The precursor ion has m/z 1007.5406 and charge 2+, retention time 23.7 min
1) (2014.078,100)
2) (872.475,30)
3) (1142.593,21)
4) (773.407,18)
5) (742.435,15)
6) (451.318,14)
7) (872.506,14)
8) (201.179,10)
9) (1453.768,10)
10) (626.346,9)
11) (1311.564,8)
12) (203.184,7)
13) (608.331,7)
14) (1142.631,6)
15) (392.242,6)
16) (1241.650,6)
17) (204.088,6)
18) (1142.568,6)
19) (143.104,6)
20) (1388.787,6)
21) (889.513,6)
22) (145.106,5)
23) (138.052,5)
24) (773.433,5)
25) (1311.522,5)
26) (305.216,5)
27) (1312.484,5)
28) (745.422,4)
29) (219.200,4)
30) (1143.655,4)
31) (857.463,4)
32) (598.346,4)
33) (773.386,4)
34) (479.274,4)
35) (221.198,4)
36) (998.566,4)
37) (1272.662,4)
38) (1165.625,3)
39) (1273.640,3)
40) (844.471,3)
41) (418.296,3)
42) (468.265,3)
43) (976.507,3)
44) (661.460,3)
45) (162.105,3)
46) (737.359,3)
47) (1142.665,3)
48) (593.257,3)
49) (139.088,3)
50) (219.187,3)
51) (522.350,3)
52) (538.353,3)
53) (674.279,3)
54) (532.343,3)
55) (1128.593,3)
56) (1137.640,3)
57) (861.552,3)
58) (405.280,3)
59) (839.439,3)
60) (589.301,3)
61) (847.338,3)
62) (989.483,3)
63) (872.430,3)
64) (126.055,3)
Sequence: [+304.2054]-SSFFVPSTDGYAK[+304.2054]
Conf.: 0.99
Modified residues: an iTRAQ 8-plex tag on the N-terminus and an iTRAQ 8-plex tag on K13
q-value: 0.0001
Order taken from the database: P6-T8, G10-Y11
Peak labels: y1+ (451.32), y2+ (522.35), y4+ (742.44), y5+ (857.46), y8+ (1142.59), y9+ (1241.65), b1+ (392.24), b2+ (479.27), b3+ (626.35), b4+ (773.41), b5+ (872.48), y5-H2O+ (839.44), b3-H2O+ (608.33), a3+ (598.35)

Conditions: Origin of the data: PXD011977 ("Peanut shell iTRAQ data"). Organism: Arachis hypogaea. Proteins were cut into peptides with trypsin. The mass spectrometer was TripleTOF 5600.